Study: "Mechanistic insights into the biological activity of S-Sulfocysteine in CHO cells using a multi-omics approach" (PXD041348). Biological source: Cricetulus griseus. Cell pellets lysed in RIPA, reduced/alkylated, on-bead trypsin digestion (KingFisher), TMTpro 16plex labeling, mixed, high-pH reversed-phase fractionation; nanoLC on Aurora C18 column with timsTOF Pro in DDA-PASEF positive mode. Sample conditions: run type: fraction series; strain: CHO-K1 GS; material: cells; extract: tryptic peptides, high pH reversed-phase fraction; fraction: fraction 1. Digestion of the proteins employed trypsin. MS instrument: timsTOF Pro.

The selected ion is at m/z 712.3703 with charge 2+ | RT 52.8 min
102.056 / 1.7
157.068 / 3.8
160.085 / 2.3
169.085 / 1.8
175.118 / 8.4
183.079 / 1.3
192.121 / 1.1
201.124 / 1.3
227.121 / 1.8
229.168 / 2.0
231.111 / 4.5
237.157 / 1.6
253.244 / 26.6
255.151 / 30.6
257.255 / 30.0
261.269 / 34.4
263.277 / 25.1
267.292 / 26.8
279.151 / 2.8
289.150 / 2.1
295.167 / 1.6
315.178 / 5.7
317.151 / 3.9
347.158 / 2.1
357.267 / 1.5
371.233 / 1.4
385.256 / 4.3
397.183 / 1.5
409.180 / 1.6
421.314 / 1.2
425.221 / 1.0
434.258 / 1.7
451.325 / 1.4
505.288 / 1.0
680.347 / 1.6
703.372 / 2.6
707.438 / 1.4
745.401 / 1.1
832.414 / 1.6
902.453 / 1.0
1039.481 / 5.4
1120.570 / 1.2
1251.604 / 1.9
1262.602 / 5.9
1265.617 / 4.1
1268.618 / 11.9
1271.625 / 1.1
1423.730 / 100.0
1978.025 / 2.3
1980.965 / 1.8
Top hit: (tmtpro)-EASSSASDLPR
Conf.: 90%
Modified residues: a TMTpro tag on the N-terminus
Formula: C52[13C]7H99N15[15N]2O23
Explained intensity: 33%
Bond coverage: 5 of 10
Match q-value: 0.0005
Ion assignments: 102.056 = immonium E; 175.118 = y1; 385.256 = y3; 434.258 = b1; 505.288 = b2; 703.372 = prec-H2O++; 832.414 = y8; 1039.481 = b8; 1423.730 = prec